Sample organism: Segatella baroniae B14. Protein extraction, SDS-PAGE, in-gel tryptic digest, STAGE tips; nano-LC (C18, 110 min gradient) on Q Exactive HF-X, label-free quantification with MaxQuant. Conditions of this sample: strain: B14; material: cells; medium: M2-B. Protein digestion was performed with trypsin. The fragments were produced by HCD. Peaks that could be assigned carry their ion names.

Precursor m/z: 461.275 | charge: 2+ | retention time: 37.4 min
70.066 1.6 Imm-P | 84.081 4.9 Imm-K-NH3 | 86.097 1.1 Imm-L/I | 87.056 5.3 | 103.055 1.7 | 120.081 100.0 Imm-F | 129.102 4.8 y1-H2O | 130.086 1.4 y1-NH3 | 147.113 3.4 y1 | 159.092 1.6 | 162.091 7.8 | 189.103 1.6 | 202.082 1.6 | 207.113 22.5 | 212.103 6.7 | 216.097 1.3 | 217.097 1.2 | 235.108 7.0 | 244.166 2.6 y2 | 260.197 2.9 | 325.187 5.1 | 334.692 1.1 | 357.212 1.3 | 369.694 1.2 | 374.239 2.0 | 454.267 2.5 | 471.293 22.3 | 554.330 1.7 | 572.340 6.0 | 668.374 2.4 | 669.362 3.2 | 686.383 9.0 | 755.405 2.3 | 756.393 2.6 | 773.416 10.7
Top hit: KFTTSIPK, 80%
Another precursor seems to contribute: FSNTPNLK (2+), giving b2 235.108, y2 260.197, y3 374.239, y4 471.293, y5 572.340, y6 686.383, y7 773.416